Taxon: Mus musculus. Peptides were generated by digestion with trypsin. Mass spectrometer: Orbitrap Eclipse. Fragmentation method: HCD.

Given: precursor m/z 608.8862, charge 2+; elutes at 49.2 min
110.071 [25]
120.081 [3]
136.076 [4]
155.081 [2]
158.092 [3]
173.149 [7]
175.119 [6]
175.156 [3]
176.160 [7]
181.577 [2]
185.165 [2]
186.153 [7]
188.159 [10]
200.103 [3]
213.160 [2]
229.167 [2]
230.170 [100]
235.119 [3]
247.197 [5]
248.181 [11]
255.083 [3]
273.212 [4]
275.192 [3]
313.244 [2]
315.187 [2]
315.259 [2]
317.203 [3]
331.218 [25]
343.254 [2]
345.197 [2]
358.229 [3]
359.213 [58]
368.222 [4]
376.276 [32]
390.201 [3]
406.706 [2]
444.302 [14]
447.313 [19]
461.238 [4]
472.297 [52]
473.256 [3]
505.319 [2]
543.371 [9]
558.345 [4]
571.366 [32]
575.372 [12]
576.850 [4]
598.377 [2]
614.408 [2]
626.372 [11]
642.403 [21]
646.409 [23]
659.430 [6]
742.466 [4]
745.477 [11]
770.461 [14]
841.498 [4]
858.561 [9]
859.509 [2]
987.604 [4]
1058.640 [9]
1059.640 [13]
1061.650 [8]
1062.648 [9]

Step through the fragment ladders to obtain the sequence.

With m/z 608.8862 and charge 2+, the precursor has a neutral mass of 1215.758 Da.

y ions, from the C-terminus, starting at water plus a proton (19.018):
y1 376.276: +357.258 = K(+229.16)
y2 447.313: +71.037 = A
y3 575.372: +128.059 = Q
y4 646.409: +71.037 = A
y5 745.477: +99.068 = V
y6 858.561: +113.084 = L/I
Taking the last y ion from MH+ leaves 358.20 = E with the terminal +229.16

b series, reading in from the N-terminus, initial value a proton (1.007):
b1 359.213: +358.206 = E with the terminal +229.16
b2 472.297: +113.084 = L/I
b3 571.366: +99.069 = V
b4 642.403: +71.037 = A
b5 770.461: +128.058 = Q
b6 841.498: +71.037 = A
Remainder from the last b ion to MH+ minus water: 357.26 = K(+229.16)

The peptide [+229.1629]-ELVAQAK[+229.1629] is the match, with a theoretical mass of 1215.759 Da. The ladders do not distinguish L from I.

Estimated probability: 99%
What each peak is: 376.28 is y1 +K[+229.1629] | 447.31 is y2 +A | 575.37 is y3 +Q | 646.41 is y4 +A | 745.48 is y5 +V | 858.56 is y6 +L | 359.21 is b1 +[+229.1629]-E | 472.30 is b2 +L | 571.37 is b3 +V | 642.40 is b4 +A | 770.46 is b5 +Q | 841.50 is b6 +A | 558.35 is y3-NH3 | 331.22 is a1 | 444.30 is a2 | 543.37 is a3 | 614.41 is a4 | 742.47 is a5 | 185.17 is internal-LV-CO | 200.10 is internal-AQ | 213.16 is internal-LV | 230.17 is cleaved tag